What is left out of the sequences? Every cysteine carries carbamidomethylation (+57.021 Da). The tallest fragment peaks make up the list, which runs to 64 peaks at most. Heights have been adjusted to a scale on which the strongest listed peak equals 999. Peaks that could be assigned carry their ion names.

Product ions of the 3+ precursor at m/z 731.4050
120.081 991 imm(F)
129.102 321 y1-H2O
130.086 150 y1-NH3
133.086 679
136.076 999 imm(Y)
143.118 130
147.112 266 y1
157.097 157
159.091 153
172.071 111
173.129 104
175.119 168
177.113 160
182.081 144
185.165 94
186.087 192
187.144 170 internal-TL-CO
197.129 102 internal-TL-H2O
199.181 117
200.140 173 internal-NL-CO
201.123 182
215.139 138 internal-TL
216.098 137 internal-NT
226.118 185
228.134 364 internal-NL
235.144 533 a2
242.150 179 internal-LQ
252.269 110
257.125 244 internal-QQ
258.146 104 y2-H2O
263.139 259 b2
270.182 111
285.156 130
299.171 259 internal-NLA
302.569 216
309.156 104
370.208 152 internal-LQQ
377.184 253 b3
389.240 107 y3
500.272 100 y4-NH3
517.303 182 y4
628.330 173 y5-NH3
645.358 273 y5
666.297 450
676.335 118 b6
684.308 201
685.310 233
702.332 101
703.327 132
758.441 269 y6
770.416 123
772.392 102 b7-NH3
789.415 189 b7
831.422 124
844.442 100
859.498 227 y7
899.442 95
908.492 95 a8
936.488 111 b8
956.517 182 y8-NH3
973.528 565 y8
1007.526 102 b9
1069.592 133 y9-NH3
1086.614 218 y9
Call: YVNLADLFAVINTLQQLEK, near certain
PTMs: none
Explained intensity: 65%
Species: Tenebrio molitor
Order not shown by the fragments: Y1-V2, L4-D6, L17-E18

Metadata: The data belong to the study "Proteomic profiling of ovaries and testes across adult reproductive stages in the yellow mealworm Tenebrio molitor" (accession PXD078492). Source organism: Tenebrio molitor. The study profiles the proteomes of adult yellow mealworm gonads to follow reproductive ageing. Ovaries and testes were taken from one eclosion cohort at 1, 20 and 50 days after eclosion: newly emerged adults, peak oviposition and post-peak. Recorded for this sample: material: ovary; time: 1 days post-eclosion. Enzyme: trypsin. Instrument: Q Exactive HF, HCD.